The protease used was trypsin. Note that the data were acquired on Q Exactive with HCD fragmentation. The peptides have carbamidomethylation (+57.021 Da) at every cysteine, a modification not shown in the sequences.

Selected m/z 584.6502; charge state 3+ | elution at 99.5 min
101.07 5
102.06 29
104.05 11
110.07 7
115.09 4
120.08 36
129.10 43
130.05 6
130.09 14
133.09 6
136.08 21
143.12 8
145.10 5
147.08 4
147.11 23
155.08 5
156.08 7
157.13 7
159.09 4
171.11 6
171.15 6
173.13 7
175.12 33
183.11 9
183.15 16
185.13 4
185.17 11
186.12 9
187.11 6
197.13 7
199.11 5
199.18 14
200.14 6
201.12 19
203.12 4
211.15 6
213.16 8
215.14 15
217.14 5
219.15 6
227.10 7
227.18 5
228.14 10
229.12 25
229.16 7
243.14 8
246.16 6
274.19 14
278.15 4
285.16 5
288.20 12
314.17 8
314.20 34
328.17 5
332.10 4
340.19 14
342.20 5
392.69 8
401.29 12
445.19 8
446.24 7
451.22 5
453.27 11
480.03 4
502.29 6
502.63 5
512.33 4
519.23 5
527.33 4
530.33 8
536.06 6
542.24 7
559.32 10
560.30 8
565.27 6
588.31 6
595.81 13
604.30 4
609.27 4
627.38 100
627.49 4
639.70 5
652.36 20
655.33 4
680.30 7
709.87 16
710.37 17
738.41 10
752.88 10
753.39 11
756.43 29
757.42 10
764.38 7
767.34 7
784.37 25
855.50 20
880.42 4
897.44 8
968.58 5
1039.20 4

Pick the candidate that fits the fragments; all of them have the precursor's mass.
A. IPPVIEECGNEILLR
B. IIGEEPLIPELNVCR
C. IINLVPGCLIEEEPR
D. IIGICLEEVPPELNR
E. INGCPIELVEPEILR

E

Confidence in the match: very strong
Interpreted peaks: 175.12 (y1), 288.20 (y2), 401.29 (y3), 530.33 (y4), 627.38 (y5), 314.20 (y5^2), 756.43 (y6), 855.50 (y7), 968.58 (y8), 228.14 (b2), 285.16 (b3), 445.19 (b4), 542.24 (b5), 655.33 (b6), 784.37 (b7), 897.44 (b8), 512.33 (y4-H2O), 738.41 (y6-H2O), 767.34 (b7-NH3), 880.42 (b8-NH3), 200.14 (a2), 332.10 (internal NGC), 340.19 (internal PIE), 342.20 (internal ELV), 453.27 (internal PIEL), 102.06 (immonium E)